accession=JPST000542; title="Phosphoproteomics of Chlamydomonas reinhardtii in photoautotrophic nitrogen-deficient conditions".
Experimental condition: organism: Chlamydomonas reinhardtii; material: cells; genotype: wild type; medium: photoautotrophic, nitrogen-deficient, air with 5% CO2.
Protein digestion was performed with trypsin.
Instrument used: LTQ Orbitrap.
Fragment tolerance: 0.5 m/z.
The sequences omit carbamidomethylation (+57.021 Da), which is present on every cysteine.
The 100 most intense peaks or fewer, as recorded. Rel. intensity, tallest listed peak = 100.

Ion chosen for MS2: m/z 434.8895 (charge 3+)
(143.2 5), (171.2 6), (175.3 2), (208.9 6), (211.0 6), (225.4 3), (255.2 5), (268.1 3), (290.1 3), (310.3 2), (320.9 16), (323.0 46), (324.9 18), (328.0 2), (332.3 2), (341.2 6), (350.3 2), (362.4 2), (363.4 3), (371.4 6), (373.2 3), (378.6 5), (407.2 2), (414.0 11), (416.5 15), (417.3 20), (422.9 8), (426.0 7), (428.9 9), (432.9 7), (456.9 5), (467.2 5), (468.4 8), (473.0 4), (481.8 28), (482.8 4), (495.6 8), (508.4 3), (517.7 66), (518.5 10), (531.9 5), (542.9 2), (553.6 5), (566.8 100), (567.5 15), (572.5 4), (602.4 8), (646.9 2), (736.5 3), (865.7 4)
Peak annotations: y3 = 371.4, y9 2+ = 481.8, y10 2+ = 517.7, y11 2+ = 566.8, y12 2+ = 602.4, b2 = 171.2, y9-H3PO4 2+ = 432.9, y10-H3PO4 2+ = 468.4, a2 = 143.2
First choice: VAVAPPSRPGS(ph)GK, likely, 80%; VAVAPPS(ph)RPGSGK, long shot, 15%
The doubt is over which residue is modified.
Neutral mass: 1301.647 Da